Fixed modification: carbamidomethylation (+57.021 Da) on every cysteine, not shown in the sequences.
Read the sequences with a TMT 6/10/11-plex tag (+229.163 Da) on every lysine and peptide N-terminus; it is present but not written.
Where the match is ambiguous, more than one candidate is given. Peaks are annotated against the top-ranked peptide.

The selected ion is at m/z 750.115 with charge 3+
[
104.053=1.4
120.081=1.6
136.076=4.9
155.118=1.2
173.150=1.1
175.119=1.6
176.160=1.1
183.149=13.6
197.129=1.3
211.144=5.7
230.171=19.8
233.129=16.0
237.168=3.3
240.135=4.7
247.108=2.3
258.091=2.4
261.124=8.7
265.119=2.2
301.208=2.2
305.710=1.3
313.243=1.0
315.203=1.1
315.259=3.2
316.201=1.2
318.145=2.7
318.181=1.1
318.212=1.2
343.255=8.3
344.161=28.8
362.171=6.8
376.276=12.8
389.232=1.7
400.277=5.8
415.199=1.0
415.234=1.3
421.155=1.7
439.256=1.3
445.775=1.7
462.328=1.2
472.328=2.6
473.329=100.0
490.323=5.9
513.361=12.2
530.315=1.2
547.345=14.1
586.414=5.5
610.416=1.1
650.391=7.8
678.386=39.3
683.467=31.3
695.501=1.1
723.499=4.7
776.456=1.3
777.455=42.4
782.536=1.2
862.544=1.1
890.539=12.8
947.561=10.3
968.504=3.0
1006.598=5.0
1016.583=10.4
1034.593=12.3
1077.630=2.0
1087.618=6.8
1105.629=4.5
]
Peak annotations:
473.329 y2
777.455 b5
678.386 b4
683.467 y4
344.161 int PYT-H2O
230.171 intact tag
233.129 int PY-CO
547.345 b3
183.149 int PL-CO
376.276 y1
890.539 b6
1034.593 b8
1016.583 b8-H2O
947.561 b7
261.124 int PY
343.255 b1
650.391 a4
1087.618 b9-H2O
362.171 int PYT
490.323 b2
211.144 int PL
586.414 y3
1006.598 a8
136.076 imm. Y
1105.629 b9
237.168 y2++
315.259 a1
247.108 int YT-H2O
265.119 int YT
1077.630 a9
120.081 imm. F
104.053 imm. M
197.129 int VP
462.328 a2
782.536 y5
862.544 a6
Suggested sequence: LFGMVLGSAPYTVPLPK
Estimated confidence: very strong
Runners-up: none
PTMs: only the fixed ones; Formula: C102[13C]8H176N20[15N]2O25S; Theoretical neutral mass: 2247.3107 Da; Explained intensity: 87%; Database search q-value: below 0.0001; From protein: MICOS complex subunit Mic60 (Immt, Q8CAQ8); Residues: 85-101; Taxon: Mus musculus
Likely also present: AVLPLLDAQEPCYLLFR/3 at m/z 749.76, with y1 175.119, b2 400.277, b3 513.361, b4 610.416, b5 723.499, y7 968.504

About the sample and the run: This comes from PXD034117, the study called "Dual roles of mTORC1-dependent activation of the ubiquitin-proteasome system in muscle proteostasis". Organism(s): Mus musculus. The sample: material: skeletal muscle. Digested with trypsin. Instrument for these spectra: Q Exactive HF.